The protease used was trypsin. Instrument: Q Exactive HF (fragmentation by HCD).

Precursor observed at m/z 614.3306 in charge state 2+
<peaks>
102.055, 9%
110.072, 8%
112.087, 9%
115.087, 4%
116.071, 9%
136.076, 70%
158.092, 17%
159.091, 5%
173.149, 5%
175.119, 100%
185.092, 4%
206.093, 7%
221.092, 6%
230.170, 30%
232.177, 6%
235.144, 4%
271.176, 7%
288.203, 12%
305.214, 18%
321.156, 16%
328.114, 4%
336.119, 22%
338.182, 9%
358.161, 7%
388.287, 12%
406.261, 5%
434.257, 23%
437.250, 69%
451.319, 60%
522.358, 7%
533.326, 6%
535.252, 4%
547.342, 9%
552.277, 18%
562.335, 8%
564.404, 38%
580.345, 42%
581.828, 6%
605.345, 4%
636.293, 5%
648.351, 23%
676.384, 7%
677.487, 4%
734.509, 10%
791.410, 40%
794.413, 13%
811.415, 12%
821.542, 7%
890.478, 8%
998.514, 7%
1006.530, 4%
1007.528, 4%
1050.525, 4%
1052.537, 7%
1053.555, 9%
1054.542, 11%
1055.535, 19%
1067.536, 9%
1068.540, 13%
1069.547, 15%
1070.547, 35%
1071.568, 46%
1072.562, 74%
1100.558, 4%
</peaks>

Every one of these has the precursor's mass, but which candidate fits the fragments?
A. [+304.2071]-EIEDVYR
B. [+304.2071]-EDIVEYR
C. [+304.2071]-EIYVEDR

Select A ([+304.2071]-EIEDVYR). b and y ions with a match: 9 for A, 6 for B and 5 for C.

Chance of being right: 99%
Matched peaks: y(1) at 175.119, imm Y at 136.076, y(3) at 437.250, b(4) at 791.410, b(1) at 434.257, tag ion at 305.214, y(4) at 552.277, y(1)-NH3 at 158.092, y(2)-NH3 at 321.156, y(2) at 338.182, imm R-NH3 at 112.087, b(2) at 547.342, imm E at 102.055, b(5) at 890.478, int IED at 358.161, b(3) at 676.384, a(1) at 406.261, y(4)-NH3 at 535.252